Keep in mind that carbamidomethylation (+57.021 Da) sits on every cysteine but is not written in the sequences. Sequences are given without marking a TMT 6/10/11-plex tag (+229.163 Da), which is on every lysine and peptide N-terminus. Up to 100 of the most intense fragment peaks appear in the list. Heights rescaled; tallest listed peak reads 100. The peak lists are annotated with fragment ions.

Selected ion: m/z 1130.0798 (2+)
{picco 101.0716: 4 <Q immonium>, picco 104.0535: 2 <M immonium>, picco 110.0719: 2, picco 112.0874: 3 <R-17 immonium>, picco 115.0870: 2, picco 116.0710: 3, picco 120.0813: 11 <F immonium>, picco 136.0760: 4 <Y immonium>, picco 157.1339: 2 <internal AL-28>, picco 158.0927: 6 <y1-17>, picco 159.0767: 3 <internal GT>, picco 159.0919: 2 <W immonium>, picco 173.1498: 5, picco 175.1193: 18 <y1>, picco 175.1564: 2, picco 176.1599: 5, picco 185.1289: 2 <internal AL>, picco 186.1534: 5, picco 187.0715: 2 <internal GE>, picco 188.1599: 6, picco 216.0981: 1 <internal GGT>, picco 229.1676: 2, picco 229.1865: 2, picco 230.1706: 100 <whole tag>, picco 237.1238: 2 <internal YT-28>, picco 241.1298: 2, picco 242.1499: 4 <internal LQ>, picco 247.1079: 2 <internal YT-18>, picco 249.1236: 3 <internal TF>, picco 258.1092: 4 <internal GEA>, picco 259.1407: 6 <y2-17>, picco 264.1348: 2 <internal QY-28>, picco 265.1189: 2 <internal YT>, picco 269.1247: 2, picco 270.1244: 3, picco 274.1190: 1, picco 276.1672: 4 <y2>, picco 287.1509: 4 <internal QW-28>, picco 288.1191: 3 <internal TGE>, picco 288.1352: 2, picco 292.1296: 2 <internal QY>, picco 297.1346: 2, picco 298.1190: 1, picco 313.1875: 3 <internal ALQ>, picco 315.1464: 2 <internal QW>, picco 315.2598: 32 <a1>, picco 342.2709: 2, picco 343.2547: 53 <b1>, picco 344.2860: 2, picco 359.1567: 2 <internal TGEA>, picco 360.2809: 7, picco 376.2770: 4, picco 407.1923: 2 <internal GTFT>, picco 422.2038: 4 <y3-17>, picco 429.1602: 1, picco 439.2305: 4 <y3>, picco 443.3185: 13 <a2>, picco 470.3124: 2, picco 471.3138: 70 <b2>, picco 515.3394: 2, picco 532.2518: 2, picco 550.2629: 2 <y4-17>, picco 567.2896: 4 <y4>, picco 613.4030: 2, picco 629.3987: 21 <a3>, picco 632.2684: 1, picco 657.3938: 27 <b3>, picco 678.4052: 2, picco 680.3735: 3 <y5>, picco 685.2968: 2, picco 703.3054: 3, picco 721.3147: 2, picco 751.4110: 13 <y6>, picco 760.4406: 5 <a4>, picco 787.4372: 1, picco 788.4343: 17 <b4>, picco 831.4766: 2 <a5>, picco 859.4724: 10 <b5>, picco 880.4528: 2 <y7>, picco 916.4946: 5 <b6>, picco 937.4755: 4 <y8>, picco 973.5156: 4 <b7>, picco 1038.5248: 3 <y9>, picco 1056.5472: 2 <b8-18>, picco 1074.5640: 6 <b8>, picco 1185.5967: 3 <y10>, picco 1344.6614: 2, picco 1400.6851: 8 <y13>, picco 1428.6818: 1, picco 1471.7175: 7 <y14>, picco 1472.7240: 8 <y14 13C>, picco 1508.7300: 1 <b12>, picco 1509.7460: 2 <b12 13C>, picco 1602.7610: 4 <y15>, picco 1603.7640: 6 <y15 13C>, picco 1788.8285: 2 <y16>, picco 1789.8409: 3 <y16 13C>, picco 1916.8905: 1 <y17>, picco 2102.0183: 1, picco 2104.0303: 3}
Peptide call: LQWMAGGTFTGEALQYTR (confidence 99%)
PTMs: only the fixed ones; Elemental formula: C99[13C]4H156N25[15N]O29S; Explained intensity: 86%; Bonds covered: 17 of 17; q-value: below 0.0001; From protein: Collagen alpha-1(VI) chain (Col6a1, Q04857); Position in protein: 693-710; Residues the ladder does not order: none

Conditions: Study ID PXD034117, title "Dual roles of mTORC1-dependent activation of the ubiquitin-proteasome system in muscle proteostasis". Source species: Mus musculus. Experimental condition: material: skeletal muscle. Enzyme used for proteolysis: trypsin. Spectra were acquired on Q Exactive HF.